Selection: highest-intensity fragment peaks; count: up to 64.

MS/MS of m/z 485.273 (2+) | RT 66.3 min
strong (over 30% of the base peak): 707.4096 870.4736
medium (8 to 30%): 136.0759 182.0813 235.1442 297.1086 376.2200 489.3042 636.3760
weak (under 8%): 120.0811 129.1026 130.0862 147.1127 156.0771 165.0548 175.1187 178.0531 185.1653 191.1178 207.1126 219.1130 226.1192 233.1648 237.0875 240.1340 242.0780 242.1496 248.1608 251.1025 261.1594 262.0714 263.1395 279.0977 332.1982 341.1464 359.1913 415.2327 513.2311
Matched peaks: 147.1127 -> y1 +K; 248.1608 -> y2 +T; 376.2200 -> y3 +Q; 489.3042 -> y4 +L; 636.3760 -> y5 +F; 707.4096 -> y6 +A; 870.4736 -> y7 +Y; 263.1395 -> b2 +VY; 129.1026 -> y1-H2O; 130.0862 -> y1-NH3; 359.1913 -> y3-NH3; 235.1442 -> a2; 191.1178 -> internal AF-CO; 219.1130 -> internal AF; 233.1648 -> internal FL-CO; 242.1496 -> internal LQ; 261.1594 -> internal FL; 332.1982 -> internal AFL; 120.0811 -> imm. F; 136.0759 -> imm. Y
Proposed peptides:
- VYAFLQTK | 99%
Modified residues: none; Monoisotopic mass: 968.5331 Da; Share of listed intensity explained: 82%; Backbone bonds with an ion: 7 of 7; Organism: Homo sapiens; Measured neutral mass: 968.531 Da

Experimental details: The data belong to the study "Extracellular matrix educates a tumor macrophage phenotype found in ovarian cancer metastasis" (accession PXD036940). In terms of species, the sample is from Homo sapiens. The study asks whether the tumor extracellular matrix directly educates tumor-associated macrophage phenotypes in ovarian cancer omental metastasis. Patient metastatic tissues were decellularized, and their ECM composition was profiled by ECM-focused proteomics; these profiles were grouped into ECM composition groups and related to disease score and immune cell counts. Monocytes were then cultured on the decellularized tissues. Sample details: clinical group: ovarian cancer metastasis; extract: ECM enrichment, urea solubilization, trypsin digest. The proteins were cleaved with trypsin. Instrument | Q Exactive.